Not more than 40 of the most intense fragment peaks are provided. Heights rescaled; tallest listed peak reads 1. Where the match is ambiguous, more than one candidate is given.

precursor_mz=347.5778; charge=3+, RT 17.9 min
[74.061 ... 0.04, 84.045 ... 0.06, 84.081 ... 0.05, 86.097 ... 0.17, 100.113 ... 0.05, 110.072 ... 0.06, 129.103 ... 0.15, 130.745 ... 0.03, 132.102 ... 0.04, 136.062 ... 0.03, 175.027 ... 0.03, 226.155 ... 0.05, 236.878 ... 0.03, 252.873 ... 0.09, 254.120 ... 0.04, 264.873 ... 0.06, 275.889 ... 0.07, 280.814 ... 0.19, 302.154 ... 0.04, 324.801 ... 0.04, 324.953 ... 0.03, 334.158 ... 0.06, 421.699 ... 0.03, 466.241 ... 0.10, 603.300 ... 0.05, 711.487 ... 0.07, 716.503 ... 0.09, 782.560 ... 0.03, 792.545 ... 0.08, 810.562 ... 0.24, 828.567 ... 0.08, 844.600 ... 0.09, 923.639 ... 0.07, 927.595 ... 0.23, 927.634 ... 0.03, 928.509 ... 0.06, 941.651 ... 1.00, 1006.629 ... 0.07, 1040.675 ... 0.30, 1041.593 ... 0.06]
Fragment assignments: T immonium 74.061; K-NH3 immonium 84.081; L/I immonium 86.097; y(1) 132.102; internal PK 226.155; internal PKKKTK 711.487; y(6) 716.503; a(7) 782.560; b(7)-H2O 792.545; b(7) 810.562; y(7) 844.600; y(8)-H2O 923.639; y(8) 941.651
Interpretation: VPKKKTKVL, probability 99%
Modifications: none | Precursor mass error: -0.2 ppm | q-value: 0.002 | Source protein: Histone-lysine N-methyltransferase EHMT1 (EHMT1, Q9H9B1) | Position in protein: 299-307 | Organism: Homo sapiens | Precursor neutral mass: 1039.712 Da

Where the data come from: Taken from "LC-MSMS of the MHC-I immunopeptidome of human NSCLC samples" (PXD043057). Material from Homo sapiens was analysed. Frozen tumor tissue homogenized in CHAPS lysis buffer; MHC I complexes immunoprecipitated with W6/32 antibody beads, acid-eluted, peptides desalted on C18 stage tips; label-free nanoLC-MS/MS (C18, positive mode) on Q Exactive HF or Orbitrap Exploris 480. Sample details: material: lung tumor tissue; clinical group: non-small cell lung carcinoma; extract: MHC class I immunoprecipitation (W6/32), eluted peptides. No digest: the peptides were measured without adding a protease.